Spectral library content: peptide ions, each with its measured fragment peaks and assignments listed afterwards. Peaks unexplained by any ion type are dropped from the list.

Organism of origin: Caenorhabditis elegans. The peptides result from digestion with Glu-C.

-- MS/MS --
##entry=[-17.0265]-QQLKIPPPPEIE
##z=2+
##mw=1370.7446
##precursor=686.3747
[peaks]
487.2420 73 [y4]
576.3390 29 [b5-H2O]
584.2870 406 [y5]
594.3580 999 [b5]
677.3710 42 [p-H2O++]
681.3470 308 [y6]
691.4120 374 [b6]
778.4010 981 [y7]
788.4680 432 [b7]
885.5170 279 [b8]
891.4910 62 [y8]
982.5680 131 [b9]
1019.5820 49 [y9]
1111.6150 585 [b10]
1224.6860 117 [b11]
Probability correct: 0.99

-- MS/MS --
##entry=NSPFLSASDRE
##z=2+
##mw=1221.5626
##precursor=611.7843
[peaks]
429.1680 14 [b4-NH3]
446.2000 17 [b4]
502.2360 13 [y9-H2O++]
506.2130 39 [y4]
542.2530 25 [b5-NH3]
554.7610 65 [y10++]
559.2860 55 [b5]
577.2540 87 [y5]
629.2920 21 [b6-NH3]
646.3120 39 [b6]
664.2860 251 [y6]
777.3780 152 [y7]
924.4430 62 [y8]
1021.4970 999 [y9]
1222.5649 380 [p]
Probability correct: 0.99